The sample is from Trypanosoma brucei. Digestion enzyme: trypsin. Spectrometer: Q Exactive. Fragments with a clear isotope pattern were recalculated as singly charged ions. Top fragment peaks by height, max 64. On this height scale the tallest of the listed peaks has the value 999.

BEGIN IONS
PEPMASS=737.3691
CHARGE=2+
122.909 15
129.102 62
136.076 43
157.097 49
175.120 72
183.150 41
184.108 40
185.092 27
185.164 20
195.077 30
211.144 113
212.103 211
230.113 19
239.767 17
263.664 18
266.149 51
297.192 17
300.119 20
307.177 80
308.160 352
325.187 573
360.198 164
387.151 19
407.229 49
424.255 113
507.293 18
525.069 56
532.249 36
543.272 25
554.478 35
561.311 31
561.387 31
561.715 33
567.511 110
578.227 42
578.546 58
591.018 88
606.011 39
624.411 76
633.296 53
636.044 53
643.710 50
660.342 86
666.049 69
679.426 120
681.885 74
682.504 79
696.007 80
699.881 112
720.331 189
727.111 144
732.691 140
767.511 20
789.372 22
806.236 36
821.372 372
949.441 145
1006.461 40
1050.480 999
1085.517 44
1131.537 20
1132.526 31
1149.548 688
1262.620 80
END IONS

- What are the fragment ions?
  [(175.120, "y1"), (360.198, "y3"), (532.249, "y5"), (633.296, "y6"), (720.331, "y7"), (821.372, "y8"), (949.441, "y9"), (1050.480, "y10"), (1149.548, "y11"), (1262.620, "y12"), (212.103, "b2"), (325.187, "b3"), (424.255, "b4"), (1131.537, "y11-H2O"), (1132.526, "y11-NH3"), (195.077, "b2-NH3"), (307.177, "b3-H2O"), (308.160, "b3-NH3"), (407.229, "b4-NH3"), (507.293, "b5-H2O"), (184.108, "a2"), (297.192, "a3"), (183.150, "PI-CO internal"), (211.144, "PI internal"), (230.113, "TQ internal")]

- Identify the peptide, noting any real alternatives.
  NPIVTQTSTGDNAR
Probability correct: 99%
Alternative assignments: none in contention

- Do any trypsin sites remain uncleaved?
  No missed sites.

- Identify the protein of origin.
  Uncharacterized protein (Tb05.26K5.220, Q57ZW9), residues 324 to 337.